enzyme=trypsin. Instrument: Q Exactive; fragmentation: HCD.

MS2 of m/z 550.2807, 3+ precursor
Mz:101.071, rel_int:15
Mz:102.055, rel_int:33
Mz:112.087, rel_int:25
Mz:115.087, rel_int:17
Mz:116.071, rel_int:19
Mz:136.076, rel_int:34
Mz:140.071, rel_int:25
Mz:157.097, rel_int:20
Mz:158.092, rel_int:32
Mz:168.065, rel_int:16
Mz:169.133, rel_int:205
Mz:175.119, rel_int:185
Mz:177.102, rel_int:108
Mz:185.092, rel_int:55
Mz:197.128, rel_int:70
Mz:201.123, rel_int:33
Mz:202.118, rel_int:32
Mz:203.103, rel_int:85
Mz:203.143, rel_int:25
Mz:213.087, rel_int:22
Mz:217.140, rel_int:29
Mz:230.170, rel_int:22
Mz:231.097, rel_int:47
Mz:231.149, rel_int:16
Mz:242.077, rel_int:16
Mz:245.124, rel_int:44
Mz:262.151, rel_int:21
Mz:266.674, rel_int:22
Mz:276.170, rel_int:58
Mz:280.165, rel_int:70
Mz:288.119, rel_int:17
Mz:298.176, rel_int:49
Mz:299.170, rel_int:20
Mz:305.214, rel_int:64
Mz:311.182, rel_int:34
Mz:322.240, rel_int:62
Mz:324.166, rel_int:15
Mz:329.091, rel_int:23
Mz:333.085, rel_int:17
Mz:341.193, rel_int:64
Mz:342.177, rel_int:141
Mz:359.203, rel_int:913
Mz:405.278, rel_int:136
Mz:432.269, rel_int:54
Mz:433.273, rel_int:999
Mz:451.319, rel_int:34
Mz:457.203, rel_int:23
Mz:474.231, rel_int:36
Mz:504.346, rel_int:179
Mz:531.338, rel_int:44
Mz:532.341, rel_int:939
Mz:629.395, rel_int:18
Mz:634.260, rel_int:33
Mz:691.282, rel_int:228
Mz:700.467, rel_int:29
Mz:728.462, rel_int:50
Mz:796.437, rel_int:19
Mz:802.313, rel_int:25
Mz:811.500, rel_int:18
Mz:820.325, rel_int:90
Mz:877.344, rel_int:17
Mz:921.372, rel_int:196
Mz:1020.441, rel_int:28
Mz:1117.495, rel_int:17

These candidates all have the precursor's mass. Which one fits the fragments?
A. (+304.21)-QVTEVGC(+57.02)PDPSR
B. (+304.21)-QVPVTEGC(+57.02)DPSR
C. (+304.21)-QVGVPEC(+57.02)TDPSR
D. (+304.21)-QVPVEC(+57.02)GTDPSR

It is B, (+304.21)-QVPVTEGC(+57.02)DPSR. Matched b and y ion counts: 7 for A, 14 for B, 7 for C and 11 for D.

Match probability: 0.99
What each peak is: b1 (433.273) | b2 (532.341) | y3 (359.203) | y6 (691.282) | VP-CO internal (169.133) | y8 (921.372) | y1 (175.119) | a2 (504.346) | y3-NH3 (342.177) | a1 (405.278) | y7 (820.325) | TE-CO internal (203.103) | PVT-H2O internal (280.165) | VP internal (197.128) | y3-H2O (341.193) | intact tag (305.214) | PS internal (185.092) | b4 (728.462) | PVT internal (298.176) | TE internal (231.097) | y2-NH3 (245.124) | y4 (474.231) | y5 (634.260) | imm(E) (102.055) | VT internal (201.123) | y1-NH3 (158.092) | a4 (700.467) | y9 (1020.441) | y7-H2O (802.313) | imm(R-NH3) (112.087) | y4-NH3 (457.203) | DP internal (213.087) | y2 (262.151) | PS-CO internal (157.097) | b3 (629.395) | b5-H2O (811.500) | GC(+57.02)D internal (333.085) | y10 (1117.495) | TEG internal (288.119) | imm(Q) (101.071)